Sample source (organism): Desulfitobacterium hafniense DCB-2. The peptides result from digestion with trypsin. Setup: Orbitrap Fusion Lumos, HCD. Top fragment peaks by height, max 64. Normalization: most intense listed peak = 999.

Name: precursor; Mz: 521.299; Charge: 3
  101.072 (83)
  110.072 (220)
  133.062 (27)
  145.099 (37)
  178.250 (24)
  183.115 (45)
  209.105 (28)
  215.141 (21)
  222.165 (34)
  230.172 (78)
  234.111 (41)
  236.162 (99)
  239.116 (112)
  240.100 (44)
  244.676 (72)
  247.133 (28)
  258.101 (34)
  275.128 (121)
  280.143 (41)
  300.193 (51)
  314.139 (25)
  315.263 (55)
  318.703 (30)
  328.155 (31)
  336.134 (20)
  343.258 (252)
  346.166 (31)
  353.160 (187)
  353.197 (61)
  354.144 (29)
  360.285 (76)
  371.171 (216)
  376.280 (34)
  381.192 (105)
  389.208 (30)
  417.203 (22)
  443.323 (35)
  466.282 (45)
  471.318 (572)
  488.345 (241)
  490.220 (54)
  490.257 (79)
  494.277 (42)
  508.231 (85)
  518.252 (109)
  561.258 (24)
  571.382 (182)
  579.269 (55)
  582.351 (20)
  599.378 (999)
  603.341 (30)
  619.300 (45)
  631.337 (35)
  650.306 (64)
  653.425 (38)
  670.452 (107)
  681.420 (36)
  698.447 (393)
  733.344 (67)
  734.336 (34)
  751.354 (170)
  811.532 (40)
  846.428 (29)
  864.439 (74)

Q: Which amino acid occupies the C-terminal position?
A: That is asparagine (N).

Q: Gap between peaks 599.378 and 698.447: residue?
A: The gap equals 99.069 and corresponds to valine (V), which has a residue mass of 99.068.

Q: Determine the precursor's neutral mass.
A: 1560.875 Da. Working: subtract the proton mass 1.00728 from the m/z, then multiply by 3.

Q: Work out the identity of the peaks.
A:
* 101.072 = Q immonium
* 110.072 = H immonium
* 133.062 = y1
* 209.105 = internal-AH
* 215.141 = internal-IT
* 230.172 = cleaved tag
* 234.111 = y2
* 239.116 = internal-HT
* 247.133 = internal-HH-CO
* 275.128 = internal-HH
* 280.143 = internal-AAH
* 315.263 = a1
* 343.258 = b1
* 346.166 = internal-AHH
* 353.160 = y3-H2O
* 354.144 = y3-NH3
* 371.171 = y3
* 381.192 = internal-TAAH
* 417.203 = internal-AAHH
* 443.323 = a2
* 471.318 = b2
* 490.220 = y4-H2O
* 508.231 = y4
* 561.258 = y5-H2O
* 571.382 = a3
* 579.269 = y5
* 582.351 = b3-NH3
* 599.378 = b3
* 650.306 = y6
* 670.452 = a4
* 681.420 = b4-NH3
* 698.447 = b4
* 733.344 = y7-H2O
* 734.336 = y7-NH3
* 751.354 = y7
* 811.532 = b5
* 846.428 = y8-H2O
* 864.439 = y8

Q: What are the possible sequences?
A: [+229.1629]-LQQVITAAHHTN
Probability: 99%